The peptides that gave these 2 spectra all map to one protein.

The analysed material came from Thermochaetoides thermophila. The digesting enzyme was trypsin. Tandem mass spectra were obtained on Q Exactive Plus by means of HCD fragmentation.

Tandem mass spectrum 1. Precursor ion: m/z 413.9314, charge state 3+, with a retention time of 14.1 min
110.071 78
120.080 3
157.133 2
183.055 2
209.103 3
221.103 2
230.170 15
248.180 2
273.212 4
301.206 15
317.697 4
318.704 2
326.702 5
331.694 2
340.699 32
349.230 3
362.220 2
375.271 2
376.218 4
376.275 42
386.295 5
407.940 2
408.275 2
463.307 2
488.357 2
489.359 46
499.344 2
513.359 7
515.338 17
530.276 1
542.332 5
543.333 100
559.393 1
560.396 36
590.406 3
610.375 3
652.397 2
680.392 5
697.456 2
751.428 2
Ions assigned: y1 = 376.275 | y2 = 489.359 | y3 = 560.396 | y4 = 697.456 | y4(2+) = 349.230 | b1 = 301.206 | b3 = 543.333 | b4 = 680.392 | b4(2+) = 340.699 | b5 = 751.428 | b5(2+) = 376.218 | b4-H2O(2+) = 331.694 | a1 = 273.212 | a2 = 386.295 | a3 = 515.338 | a4 = 652.397 | int. HA = 209.103 | imm H = 110.071 | whole tag = 230.170
What it could be:
#1 [+229.1629]-ALEHALK[+229.1629]	almost certain

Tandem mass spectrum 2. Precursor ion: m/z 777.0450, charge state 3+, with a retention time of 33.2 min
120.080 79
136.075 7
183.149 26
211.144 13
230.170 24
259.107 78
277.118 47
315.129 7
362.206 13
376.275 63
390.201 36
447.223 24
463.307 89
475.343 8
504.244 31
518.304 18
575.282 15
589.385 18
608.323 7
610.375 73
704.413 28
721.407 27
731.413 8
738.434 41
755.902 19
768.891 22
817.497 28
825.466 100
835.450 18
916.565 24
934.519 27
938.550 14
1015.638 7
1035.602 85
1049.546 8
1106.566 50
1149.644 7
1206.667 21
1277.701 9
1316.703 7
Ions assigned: y1 = 376.275 | y2 = 463.307 | y3 = 610.375 | y4 = 738.434 | y5 = 825.466 | y6 = 938.550 | y7 = 1035.602 | y7(2+) = 518.304 | y8 = 1149.644 | y9 = 1206.667 | y10 = 1277.701 | b2 = 277.118 | b3 = 390.201 | b4 = 447.223 | b5 = 504.244 | b6 = 575.282 | y4-NH3 = 721.407 | b2-H2O = 259.107 | a3 = 362.206 | int. PL-CO = 183.149 | int. PL = 211.144 | int. GGAE = 315.129 | imm F = 120.080 | whole tag = 230.170
What it could be:
#1 [+42.0106]-SFLGGAEC[+57.0215]STAGNPLSQFSK[+229.1629]	almost certain

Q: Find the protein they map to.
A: Peroxisomal targeting signal receptor (CTHT_0008970, G0S072, Chaetomium thermophilum).

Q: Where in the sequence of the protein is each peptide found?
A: SFLGGAECSTAGNPLSQFSK (2-21), ALEHALK (378-384).

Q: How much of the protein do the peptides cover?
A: 27 of 648 residues; coverage 4%.